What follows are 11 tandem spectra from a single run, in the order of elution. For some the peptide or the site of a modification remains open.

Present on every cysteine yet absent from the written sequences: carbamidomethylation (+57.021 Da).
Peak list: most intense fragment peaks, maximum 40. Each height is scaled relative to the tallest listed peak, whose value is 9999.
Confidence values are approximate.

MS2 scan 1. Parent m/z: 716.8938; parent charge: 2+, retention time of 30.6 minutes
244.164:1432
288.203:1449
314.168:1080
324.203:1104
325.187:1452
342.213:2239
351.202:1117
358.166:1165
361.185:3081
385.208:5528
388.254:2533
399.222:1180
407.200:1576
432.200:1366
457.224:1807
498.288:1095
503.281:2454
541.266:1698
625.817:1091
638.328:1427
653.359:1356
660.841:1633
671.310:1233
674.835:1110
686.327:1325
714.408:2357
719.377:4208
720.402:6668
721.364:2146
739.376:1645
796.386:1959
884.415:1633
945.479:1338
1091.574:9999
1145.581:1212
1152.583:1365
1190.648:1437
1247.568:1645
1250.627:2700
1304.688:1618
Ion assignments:
ion	m/z
y2	288.203
b3-H2O	324.203
b3-NH3	325.187
b3	342.213
y6	796.386
y9	1091.574
b10	1145.581
y10	1190.648
y11	1304.688
Best candidate: KNVPVVTYEDIR
Chance of being right: 90%
Other contenders: none close
Chemical formula: C64H105N17O20 | Monoisotopic mass: 1431.7722 Da | Observed mass: 1431.773 Da | Order not fixed by the main ion series: P4-V6, T7-D10, I11-R12

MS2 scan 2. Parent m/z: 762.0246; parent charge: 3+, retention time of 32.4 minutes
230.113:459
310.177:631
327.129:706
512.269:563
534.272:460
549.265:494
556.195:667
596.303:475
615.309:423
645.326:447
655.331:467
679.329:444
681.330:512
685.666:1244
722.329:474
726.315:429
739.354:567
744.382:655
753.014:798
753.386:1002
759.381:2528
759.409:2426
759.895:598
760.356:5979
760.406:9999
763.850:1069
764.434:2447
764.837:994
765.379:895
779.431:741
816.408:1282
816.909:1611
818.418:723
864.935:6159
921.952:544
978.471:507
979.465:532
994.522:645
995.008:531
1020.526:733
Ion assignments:
ion	m/z
b3	327.129
internal-PPQPE	549.265
b5	556.195
y11++	655.331
y18+++	685.666
y13-NH3++	759.381
y14++	816.408
y14++ M+1	816.909
y15++	864.935
y16++	921.952
y17++	979.465
Best candidate: DNPDNPPPQPEQHIDTNLSR
Chance of being right: 90%
Other contenders: none close
Chemical formula: C95H146N30O36 | Monoisotopic mass: 2283.0516 Da | Observed mass: 2283.052 Da | Order not fixed by the main ion series: D1-N2, P7-Q9, P10-R20

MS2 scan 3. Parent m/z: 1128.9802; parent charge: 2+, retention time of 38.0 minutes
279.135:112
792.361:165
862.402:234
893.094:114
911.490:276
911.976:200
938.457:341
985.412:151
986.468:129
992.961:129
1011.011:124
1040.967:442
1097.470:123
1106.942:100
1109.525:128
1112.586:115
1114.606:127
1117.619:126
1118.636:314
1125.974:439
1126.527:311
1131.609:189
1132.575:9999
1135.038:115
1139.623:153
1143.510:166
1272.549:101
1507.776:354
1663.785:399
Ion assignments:
ion	m/z
b8	985.412
y10	1143.510
y11	1272.549
Best candidate: YEDYTAEIETADAQESHER
Chance of being right: 60%
Other contenders: none close
Observed mass: 2255.946 Da

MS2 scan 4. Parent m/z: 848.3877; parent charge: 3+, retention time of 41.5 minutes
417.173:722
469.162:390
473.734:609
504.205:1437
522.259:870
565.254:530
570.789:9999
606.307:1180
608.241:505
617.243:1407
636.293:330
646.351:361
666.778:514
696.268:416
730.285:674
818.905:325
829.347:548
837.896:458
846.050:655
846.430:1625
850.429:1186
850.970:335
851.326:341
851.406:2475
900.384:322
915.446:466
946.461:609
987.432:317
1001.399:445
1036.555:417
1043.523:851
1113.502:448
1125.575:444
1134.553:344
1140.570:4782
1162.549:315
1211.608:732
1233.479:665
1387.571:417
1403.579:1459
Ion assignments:
ion	m/z
b4	417.173
y8++	473.734
b5	504.205
y9++	522.259
y10++	570.789
y11++	606.307
internal-PNQM(+15.99)NE	730.285
y8	946.461
y9	1043.523
y10	1140.570
y11	1211.608
b11	1233.479
b13	1403.579
Best candidate: SSNQSPNQM(+15.99)NEVAPPPSVEEVMR
Chance of being right: 90%
Other contenders: none close
Chemical formula: C103H167N31O40S2 | Monoisotopic mass: 2542.1428 Da | Observed mass: 2542.141 Da | Order not fixed by the main ion series: S1-Q4, P6-E11, P16-R23

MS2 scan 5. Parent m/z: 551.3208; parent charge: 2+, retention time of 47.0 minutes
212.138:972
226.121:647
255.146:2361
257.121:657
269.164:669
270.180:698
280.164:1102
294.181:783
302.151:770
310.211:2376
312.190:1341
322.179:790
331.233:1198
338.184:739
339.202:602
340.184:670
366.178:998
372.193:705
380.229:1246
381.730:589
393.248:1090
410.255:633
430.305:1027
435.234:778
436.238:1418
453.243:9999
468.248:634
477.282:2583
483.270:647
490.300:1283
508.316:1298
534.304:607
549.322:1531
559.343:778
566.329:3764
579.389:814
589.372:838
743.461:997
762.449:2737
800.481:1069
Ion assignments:
ion	m/z
b3	302.151
y3	331.233
y4	430.305
y5	559.343
y7	743.461
y8	800.481
Best candidate: FGPGALEVALK
Chance of being right: 90%
Other contenders: none close
Chemical formula: C52H84N12O14 | Monoisotopic mass: 1100.6230 Da | Observed mass: 1100.627 Da | Order not fixed by the main ion series: F1-P3, A5-L6, A9-K11

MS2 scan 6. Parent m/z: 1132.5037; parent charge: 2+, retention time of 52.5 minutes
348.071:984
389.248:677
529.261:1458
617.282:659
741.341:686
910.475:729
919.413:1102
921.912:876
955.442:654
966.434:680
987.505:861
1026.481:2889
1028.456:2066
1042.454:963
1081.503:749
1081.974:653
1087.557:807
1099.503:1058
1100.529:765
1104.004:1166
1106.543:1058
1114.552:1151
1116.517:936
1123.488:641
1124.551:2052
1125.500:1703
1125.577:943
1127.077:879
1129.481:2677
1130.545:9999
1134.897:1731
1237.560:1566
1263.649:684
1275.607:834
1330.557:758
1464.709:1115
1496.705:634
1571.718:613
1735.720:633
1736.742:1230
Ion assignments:
ion	m/z
b6	529.261
b8	741.341
b11	1028.456
precursor-H2O++	1123.488
b12	1125.500
y15	1735.720
Best candidate: AIESGAPDSAEPEFDSWVDNK
Chance of being right: 60%
Other contenders: none close
Observed mass: 2262.993 Da

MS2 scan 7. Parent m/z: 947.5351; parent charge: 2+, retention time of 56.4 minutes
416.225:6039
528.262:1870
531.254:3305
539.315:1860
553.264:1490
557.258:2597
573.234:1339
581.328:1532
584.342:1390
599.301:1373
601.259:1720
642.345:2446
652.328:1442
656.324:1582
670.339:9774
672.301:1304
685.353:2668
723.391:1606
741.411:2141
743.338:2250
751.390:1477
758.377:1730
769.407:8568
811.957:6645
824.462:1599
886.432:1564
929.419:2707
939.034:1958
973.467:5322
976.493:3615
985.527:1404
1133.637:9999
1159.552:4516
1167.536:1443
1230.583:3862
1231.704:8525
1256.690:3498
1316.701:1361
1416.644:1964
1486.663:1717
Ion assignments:
ion	m/z
b6	539.315
y16++	811.957
b9	824.462
precursor-NH3++	939.034
y12	1256.690
Best candidate: VATPVAVDAAQQEAIAVLK
Chance of being right: 60%
Other contenders: none close
Observed mass: 1893.056 Da

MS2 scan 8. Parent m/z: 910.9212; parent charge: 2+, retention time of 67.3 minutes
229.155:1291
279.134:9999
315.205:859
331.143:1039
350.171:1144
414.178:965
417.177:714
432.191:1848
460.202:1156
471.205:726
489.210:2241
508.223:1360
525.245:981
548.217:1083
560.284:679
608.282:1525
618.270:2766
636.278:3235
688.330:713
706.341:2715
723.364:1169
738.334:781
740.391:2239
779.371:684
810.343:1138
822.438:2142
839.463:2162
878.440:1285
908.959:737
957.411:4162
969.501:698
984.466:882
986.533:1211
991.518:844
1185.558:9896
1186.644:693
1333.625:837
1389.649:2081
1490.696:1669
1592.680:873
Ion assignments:
ion	m/z
y2	229.155
b3	331.143
b4-H2O	414.178
b4	432.191
b5-H2O	471.205
b5	489.210
a6	608.282
b6-H2O	618.270
b6	636.278
y10	1185.558
y12	1389.649
y13	1490.696
b14	1592.680
Best candidate: MAQTGFPSMDLEHFPI
Chance of being right: 90%
Other contenders: none close
Chemical formula: C82H121N19O24S2 | Monoisotopic mass: 1819.8273 Da | Observed mass: 1819.828 Da | Order not fixed by the main ion series: M1-Q3, P7-F14, P15-I16

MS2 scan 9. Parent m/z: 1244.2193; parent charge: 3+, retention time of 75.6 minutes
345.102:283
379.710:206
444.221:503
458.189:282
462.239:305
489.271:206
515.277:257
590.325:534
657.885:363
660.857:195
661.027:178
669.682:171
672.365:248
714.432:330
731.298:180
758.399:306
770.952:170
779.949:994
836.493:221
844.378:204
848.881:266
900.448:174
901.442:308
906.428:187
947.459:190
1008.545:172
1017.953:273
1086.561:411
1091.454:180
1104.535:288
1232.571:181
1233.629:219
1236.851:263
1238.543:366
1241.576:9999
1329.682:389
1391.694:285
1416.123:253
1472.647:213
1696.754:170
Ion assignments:
ion	m/z
y4-H2O	444.221
y4	462.239
y16++	848.881
b8	900.448
y9-NH3	901.442
y11	1086.561
b10	1104.535
y12	1233.629
precursor-NH3+++	1238.543
y26++	1416.123
y27++	1472.647
y16	1696.754
Best candidate: VGWSDEILGFDCGGQQWVSESCFPAGTLANPSMK
Chance of being right: 60%
Other contenders: none close
Observed mass: 3729.636 Da

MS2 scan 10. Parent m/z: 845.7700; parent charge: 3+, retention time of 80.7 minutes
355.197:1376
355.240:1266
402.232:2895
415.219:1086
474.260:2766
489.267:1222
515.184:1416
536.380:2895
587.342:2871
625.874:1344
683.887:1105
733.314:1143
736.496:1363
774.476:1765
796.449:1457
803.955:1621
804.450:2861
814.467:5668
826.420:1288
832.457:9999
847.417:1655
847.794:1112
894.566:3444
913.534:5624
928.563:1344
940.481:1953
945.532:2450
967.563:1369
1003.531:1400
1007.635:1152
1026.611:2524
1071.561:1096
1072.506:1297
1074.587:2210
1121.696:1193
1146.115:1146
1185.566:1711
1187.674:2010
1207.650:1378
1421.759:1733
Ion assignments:
ion	m/z
y8	832.457
y9	945.532
y10	1074.587
b11	1185.566
y11	1187.674
Best candidate: NMPMTPESALLYLELPSSVLMAK
Chance of being right: 60%
Other contenders: none close
Observed mass: 2534.288 Da

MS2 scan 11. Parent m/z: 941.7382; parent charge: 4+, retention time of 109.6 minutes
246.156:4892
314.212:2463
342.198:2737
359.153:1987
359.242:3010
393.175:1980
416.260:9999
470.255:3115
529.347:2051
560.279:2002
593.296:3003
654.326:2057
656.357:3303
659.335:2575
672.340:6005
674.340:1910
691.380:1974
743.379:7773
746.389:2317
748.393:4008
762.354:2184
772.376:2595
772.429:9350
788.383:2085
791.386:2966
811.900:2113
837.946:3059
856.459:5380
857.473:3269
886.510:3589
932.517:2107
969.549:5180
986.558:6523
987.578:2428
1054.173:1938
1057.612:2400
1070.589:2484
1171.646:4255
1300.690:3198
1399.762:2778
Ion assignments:
ion	m/z
y2	246.156
y3	359.242
y4	416.260
y5	529.347
b6-H2O	654.326
b6	672.340
y13-H2O++	691.380
b7	743.379
y7	772.429
b8	856.459
b9	969.549
y9	986.558
y10	1057.612
b10	1070.589
y11	1171.646
y12	1300.690
y13	1399.762
Best candidate: AMLQDIAILTGAEYLAMDMSLLVENATIDQLGIAR
Chance of being right: 90%
Other contenders: none close
Chemical formula: C164H275N41O53S3 | Monoisotopic mass: 3762.9246 Da | Observed mass: 3762.924 Da | Order not fixed by the main ion series: A1-I6, G11-L22, T27-I28, D29-Q30, A34-R35

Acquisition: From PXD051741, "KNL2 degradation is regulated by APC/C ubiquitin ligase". The sample analysed here came from Arabidopsis thaliana. Conditions of this sample: extract: IgG bead affinity purification, in-gel tryptic digest. Digestion of the proteins employed trypsin. The mass spectrometer used for acquisition was maXis.